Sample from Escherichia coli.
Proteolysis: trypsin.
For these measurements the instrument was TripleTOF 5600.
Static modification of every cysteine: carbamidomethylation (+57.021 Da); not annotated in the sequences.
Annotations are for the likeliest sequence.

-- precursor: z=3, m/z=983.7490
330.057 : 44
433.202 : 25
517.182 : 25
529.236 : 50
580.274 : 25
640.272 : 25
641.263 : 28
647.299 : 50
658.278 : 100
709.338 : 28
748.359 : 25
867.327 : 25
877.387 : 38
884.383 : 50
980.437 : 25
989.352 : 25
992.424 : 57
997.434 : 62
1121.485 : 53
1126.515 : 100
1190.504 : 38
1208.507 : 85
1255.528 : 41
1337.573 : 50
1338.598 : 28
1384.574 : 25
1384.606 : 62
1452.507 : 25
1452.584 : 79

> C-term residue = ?
Arginine (R).

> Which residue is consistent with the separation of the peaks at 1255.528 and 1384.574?
That is a gap of 129.046, so it matches glutamate (E) (residue mass 129.043).

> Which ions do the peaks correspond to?
433.202: y3 +EER, 647.299: y5 +VD, 748.359: y6 +T, 877.387: y7 +E, 992.424: y8 +D, 1208.507: y10 +SE, 1452.584: y12 +DE, 529.236: b4, 658.278: b5 +E, 884.383: b7 +PE, 1126.515: b9 +IE, 1255.528: b10 +E, 1384.574: b11 +E, 1190.504: y10-H2O, 640.272: b5-H2O, 641.263: b5-NH3, 980.437: b8-NH3

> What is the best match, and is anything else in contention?
1) ERNEEPEIEEEIDESEDETVDEER (99%)

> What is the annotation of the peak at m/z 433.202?
m/z 433.202 is y3: the last 3 residues (EER), charge 1+.

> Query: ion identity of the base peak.
m/z 658.278 represents b5, namely the first 5 residues (ERNEE), charge 1+.

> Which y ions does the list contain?
y3, y5, y6, y7, y8, y10 and y12.

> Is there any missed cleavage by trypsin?
It contains 1, located after R2.